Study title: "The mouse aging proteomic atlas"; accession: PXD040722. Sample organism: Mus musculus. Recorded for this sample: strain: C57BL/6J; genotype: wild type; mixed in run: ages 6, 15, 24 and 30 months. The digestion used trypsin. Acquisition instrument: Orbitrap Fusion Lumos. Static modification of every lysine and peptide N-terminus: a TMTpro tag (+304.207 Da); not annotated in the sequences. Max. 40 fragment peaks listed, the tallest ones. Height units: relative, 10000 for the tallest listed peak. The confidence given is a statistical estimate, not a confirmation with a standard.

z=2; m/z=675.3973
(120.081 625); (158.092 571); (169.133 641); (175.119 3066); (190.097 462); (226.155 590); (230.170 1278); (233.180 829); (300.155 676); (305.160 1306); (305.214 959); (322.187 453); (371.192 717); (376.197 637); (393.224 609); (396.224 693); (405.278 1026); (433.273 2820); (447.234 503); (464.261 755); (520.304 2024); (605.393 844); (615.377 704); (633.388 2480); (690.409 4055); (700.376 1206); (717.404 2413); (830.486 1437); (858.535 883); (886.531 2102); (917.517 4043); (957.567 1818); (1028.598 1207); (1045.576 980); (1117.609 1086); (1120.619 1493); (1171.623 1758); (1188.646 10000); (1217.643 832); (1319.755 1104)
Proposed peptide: QSIGPVAAFR (high, 99%)
Elemental formula: C55[13C]7H101N15[15N]2O16; Theoretical neutral mass: 1348.7788 Da; Precursor error: +0.9 ppm; Intensity explained: 62%; From protein: Acyl-CoA synthetase short-chain family member 3, mitochondrial (Acss3, Q14DH7); Protein positions: 620-629; Precursor neutral mass: 1348.780 Da
Fragment annotation:
y1: 175.119
y2: 322.187
y3: 393.224
y4: 464.261
y7: 717.404
y8: 830.486
y9: 917.517
b1: 433.273
b2: 520.304
b3: 633.388
b4: 690.409
b6: 886.531
b7: 957.567
b8: 1028.598
y1-NH3: 158.092
y2-NH3: 305.160
y3-NH3: 376.197
y4-NH3: 447.234
y7-NH3: 700.376
b3-H2O: 615.377
a1: 405.278
a3: 605.393
a6: 858.535
imm. F: 120.081
whole tag: 305.214